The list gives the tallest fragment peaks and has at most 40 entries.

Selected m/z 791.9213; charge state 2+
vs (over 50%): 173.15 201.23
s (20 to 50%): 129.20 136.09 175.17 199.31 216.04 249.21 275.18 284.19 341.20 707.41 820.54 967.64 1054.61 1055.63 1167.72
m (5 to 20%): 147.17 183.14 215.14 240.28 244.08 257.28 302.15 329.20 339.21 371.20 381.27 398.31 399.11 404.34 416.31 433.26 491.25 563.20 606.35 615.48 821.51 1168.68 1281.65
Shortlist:
#1 SLTNLSFLTDSEKK (prob. 0.99)
Molecular formula: C69H115N17O25 | Matched intensity: 67% | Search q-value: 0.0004 | Neutral mass: 1581.828 Da | Order not fixed by the main ion series: S1-L2
Fragment ions:
| m/z | ion |
|---|---|
| 129.20 | y1-H2O |
| 147.17 | y1 |
| 173.15 | a2 |
| 183.14 | b2-H2O |
| 201.23 | b2 |
| 257.28 | y2-H2O |
| 275.18 | y2 |
| 284.19 | b3-H2O |
| 302.15 | b3 |
| 398.31 | b4-H2O |
| 404.34 | y3 |
| 416.31 | b4 |
| 491.25 | y4 |
| 606.35 | y5 |
| 707.41 | y6 |
| 820.54 | y7 |
| 821.51 | y7 isotope |
| 967.64 | y8 |
| 1054.61 | y9 |
| 1055.63 | y9 isotope |
| 1167.72 | y10 |
| 1168.68 | y10 isotope |
| 1281.65 | y11 |

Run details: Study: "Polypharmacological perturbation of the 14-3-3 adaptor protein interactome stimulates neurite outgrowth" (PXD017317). organism=Rattus norvegicus. The sample: material: cortical neuron lysate; time: 7 days in vitro; extract: GST-14-3-3 epsilon pull-down. Proteolysis: trypsin. Measurements were performed with Orbitrap Fusion as the instrument. Fragments were measured at unit resolution, so match them within 0.5 m/z.